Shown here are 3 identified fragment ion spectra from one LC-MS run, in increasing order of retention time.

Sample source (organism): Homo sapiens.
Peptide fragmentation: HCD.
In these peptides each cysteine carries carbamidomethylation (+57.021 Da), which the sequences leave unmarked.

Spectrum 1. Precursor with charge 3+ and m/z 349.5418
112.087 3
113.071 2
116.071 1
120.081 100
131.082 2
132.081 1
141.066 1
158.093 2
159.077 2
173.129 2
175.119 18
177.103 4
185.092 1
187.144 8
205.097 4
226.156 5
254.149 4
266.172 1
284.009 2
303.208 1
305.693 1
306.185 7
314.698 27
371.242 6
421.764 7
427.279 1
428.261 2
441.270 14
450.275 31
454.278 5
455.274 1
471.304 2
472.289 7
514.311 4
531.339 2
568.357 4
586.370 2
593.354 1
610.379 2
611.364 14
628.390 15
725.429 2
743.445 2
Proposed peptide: FGTLPSLRR 99%
Precursor error: +0.3 ppm
Explained intensity: 85%
Protein: Nyctalopin (NYX, Q9GZU5)
Stretches of unproven order: S6-R8
Peak identities:
120.081 → Imm-F
450.275 → y8^2+
314.698 → y5^2+
175.119 → y1
628.390 → y5
611.364 → y5-NH3
441.270 → y8-H2O^2+
306.185 → y5-NH3^2+
421.764 → y7^2+
371.242 → y6^2+
454.278 → PSLR internal
514.311 → y4-NH3
177.103 → a2
205.097 → b2
112.087 → Imm-R-NH3
531.339 → y4
159.077 → GT internal
610.379 → y5-H2O
131.082 → GT-CO internal
158.093 → y1-NH3
305.693 → y5-H2O^2+
185.092 → PS internal
141.066 → GT-H2O internal
266.172 → y4^2+
427.279 → y3-NH3

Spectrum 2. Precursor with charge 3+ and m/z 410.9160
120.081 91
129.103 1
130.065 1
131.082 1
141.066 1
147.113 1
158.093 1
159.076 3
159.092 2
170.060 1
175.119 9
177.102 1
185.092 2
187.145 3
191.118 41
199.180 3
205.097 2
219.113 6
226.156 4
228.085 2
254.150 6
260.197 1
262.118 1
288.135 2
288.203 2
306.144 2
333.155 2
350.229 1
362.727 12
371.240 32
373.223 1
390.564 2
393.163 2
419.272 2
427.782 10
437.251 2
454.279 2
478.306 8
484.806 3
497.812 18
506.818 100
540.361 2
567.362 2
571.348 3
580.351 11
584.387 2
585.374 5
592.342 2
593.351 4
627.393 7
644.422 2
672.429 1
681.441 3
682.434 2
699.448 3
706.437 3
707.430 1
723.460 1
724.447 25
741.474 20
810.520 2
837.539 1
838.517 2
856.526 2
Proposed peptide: AFGTLPSLRRL 99%
Precursor error: +1.4 ppm
Explained intensity: 83%
Protein: Nyctalopin (NYX, Q9GZU5)
Stretches of unproven order: S7-R9, R10-L11
Peak identities:
506.818 → y9^2+
120.081 → Imm-F
191.118 → a2
371.240 → y6^2+
724.447 → y6-NH3
741.474 → y6
497.812 → y9-H2O^2+
362.727 → y6-NH3^2+
580.351 → y10^2+
427.782 → y7^2+
478.306 → y8^2+
627.393 → y5-NH3
219.113 → b2
571.348 → y10-H2O^2+
159.076 → GT internal
306.144 → FGT internal
540.361 → y4-NH3
288.135 → FGT-H2O internal
419.272 → y7-NH3^2+
288.203 → y2
454.279 → PSLR internal
644.422 → y5
205.097 → FG internal
185.092 → PS internal
723.460 → y6-H2O
177.102 → FG-CO internal
141.066 → GT-H2O internal
837.539 → y7-NH3
131.082 → GT-CO internal

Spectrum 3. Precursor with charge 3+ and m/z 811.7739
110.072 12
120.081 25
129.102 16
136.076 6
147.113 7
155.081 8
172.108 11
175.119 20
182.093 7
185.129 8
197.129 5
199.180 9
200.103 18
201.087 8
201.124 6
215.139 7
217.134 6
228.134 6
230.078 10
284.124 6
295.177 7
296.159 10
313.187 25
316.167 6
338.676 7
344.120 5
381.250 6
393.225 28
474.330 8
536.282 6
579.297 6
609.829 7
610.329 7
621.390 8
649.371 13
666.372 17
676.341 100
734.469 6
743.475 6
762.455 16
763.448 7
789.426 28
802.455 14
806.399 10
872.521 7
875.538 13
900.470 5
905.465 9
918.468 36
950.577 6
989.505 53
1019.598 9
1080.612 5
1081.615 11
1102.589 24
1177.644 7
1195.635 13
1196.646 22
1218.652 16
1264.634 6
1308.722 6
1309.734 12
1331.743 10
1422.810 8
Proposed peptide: GVLEHLLLNDNLLAELPADAFR 99%
Precursor error: -2.7 ppm
Explained intensity: 61%
Protein: Nyctalopin (NYX, Q9GZU5)
Stretches of unproven order: G1-H5, N9-N11, A18-D19, A20-F21
Peak identities:
676.341 → y6
989.505 → y9
918.468 → y8
789.426 → y7
393.225 → y3
120.081 → Imm-F
1102.589 → y10
175.119 → y1
666.372 → b12^2+
1218.652 → b11
762.455 → b7
129.102 → a2
875.538 → b8
649.371 → b6
110.072 → Imm-H
230.078 → ND internal
1331.743 → b12
185.129 → LA internal
201.087 → AE internal
610.329 → b11^2+ 13C
609.829 → b11^2+
338.676 → y6^2+
579.297 → y5
284.124 → PAD internal
228.134 → LN internal
536.282 → b5
900.470 → y8-H2O
344.120 → NDN internal